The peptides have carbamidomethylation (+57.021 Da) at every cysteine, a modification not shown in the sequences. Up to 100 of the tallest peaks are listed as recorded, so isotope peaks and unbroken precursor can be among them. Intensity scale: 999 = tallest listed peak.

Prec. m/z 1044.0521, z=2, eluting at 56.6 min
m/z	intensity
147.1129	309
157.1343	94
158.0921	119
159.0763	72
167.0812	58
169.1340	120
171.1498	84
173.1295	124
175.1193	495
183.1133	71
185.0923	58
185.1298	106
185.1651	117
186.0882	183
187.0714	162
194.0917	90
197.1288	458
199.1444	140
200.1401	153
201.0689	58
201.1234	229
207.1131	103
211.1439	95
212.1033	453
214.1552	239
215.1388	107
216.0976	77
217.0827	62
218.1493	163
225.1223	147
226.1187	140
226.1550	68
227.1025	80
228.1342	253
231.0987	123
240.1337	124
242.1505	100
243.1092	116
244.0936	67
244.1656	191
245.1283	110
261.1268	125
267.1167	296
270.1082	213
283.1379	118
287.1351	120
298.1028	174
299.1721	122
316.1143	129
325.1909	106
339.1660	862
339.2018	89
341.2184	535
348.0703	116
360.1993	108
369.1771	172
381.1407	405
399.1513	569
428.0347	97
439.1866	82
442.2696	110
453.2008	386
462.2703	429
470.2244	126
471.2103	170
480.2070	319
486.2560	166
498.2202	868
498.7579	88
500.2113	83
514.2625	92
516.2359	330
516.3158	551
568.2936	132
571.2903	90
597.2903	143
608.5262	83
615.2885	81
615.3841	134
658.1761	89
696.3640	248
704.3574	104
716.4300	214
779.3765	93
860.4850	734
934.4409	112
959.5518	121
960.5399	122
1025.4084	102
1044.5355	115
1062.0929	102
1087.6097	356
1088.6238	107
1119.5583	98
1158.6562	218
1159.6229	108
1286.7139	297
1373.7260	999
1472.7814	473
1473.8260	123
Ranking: {"EGETVVVSGAAGAVGSTVGQIAK": "near certain"}
Mods: none
Monoisotopic mass: 2086.0906 Da
Bonds covered: 15 of 22
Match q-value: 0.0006
Precursor neutral mass: 2086.090 Da
Fragment ions:
147.1129,y1
159.0763,a2
187.0714,b2
200.1401,y2-H2O
201.1234,y2-NH3
216.0976,internal-SGA
218.1493,y2
228.1342,internal-GAV
287.1351,internal-SGAA
298.1028,b3-H2O
299.1721,internal-GQI
316.1143,b3
399.1513,b4-H2O
442.2696,y4-NH3
498.2202,b5-H2O
516.2359,b5
516.3158,y5
597.2903,b6-H2O
615.2885,b6
615.3841,y6
696.3640,b7-H2O
716.4300,y7
860.4850,y9
959.5518,y10
1087.6097,y12
1158.6562,y13
1286.7139,y15
1373.7260,y16

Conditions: Sample details: organism: Bacillus sp. Proteins were cut into peptides with trypsin.